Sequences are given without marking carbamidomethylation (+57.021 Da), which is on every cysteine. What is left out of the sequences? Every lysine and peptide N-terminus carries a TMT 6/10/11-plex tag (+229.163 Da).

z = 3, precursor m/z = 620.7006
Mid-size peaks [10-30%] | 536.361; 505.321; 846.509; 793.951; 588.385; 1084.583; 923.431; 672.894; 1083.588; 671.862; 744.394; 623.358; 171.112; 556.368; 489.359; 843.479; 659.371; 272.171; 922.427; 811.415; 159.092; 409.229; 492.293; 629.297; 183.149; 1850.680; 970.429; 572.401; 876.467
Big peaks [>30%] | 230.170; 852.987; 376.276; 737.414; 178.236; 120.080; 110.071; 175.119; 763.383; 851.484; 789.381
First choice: SEEVDKVVEIVR
How sure: fairly confident, 95%
Modified residues: only the fixed ones
Theoretical neutral mass: 1859.0770 Da
Precursor mass error: +1.6 ppm
Bonds covered: 6 of 11
Organism: Felis catus
Measured neutral mass: 1859.080 Da
What each peak is:
175.119	y1
230.170	intact tag
536.361	y7++
623.358	b7++
672.894	b8++
737.414	b9++
789.381	b5
793.951	b10++
843.479	b11++

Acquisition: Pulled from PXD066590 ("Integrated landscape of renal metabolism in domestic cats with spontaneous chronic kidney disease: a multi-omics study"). The sample is from Felis catus. The sample: material: kidney medulla. Digestion enzyme: trypsin. Run on Orbitrap Fusion Lumos.